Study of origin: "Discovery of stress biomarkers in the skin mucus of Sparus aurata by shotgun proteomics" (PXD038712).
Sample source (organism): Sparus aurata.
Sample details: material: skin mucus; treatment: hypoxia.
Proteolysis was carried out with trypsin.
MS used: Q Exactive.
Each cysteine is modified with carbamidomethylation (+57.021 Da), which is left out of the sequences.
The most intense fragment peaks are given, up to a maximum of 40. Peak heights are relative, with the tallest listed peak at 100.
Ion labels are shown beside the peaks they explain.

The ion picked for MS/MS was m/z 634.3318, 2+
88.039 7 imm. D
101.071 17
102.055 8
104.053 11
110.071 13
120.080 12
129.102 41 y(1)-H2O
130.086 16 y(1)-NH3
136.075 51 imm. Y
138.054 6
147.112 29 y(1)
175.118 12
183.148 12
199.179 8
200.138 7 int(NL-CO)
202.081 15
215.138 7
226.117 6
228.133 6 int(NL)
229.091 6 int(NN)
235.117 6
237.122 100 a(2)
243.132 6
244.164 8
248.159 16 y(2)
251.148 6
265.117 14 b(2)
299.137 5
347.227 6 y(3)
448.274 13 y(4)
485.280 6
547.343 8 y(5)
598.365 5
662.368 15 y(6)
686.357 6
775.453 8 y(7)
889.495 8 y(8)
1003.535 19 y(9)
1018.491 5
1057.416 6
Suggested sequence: TYNNLDVTVTK
Confidence: firm
Modified residues: none | Formula: C55H90N14O20 | Mass error: +2.7 ppm | Bonds covered: 9 of 10 | Source protein: 5'-AMP-activated protein kinase subunit gamma-1 (PRKAG1, A0A671TI77) | Species: Sparus aurata | Measured neutral mass: 1266.649 Da